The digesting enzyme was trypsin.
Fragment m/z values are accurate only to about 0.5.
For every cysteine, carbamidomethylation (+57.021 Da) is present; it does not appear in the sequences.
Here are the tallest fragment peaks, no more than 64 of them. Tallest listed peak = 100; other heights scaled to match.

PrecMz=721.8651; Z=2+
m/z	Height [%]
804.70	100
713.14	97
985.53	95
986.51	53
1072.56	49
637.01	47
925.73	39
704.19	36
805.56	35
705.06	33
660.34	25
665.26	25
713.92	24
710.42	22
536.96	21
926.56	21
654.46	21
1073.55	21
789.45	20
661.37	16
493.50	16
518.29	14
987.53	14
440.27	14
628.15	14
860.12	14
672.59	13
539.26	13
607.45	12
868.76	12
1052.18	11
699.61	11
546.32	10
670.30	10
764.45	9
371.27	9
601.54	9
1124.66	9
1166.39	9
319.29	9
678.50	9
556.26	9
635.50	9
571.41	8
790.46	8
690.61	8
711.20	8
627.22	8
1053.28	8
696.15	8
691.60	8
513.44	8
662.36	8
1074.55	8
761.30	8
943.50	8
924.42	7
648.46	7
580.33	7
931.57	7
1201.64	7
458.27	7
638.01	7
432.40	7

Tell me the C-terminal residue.
Arginine (R)

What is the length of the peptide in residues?
Peptide length = 14 residues.

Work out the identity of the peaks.
m/z 319.29: y3
m/z 371.27: b4
m/z 432.40: y4
m/z 440.27: b5-H2O
m/z 458.27: b5
m/z 493.50: y9++
m/z 536.96: y10++
m/z 546.32: y5
m/z 601.54: y11++
m/z 637.01: y12++
m/z 654.46: b7
m/z 661.37: y6
m/z 662.36: y6 isotope
m/z 672.59: y13++
m/z 713.14: p-H2O++
m/z 764.45: b8-H2O
m/z 789.45: y7
m/z 790.46: y7 isotope
m/z 985.53: y9
m/z 986.51: y9 isotope
m/z 1072.56: y10
m/z 1073.55: y10 isotope
m/z 1124.66: b11
m/z 1201.64: y11

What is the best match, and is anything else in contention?
VAAESPVQDNLGSR (0.99)

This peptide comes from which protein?
Coronin (A0A8W8NQH5), residues 227 to 240 (not unique: other genes encoding it, 2).

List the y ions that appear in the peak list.
y3, y4, y5, y6, y7, y9, y10, y11, y12 and y13.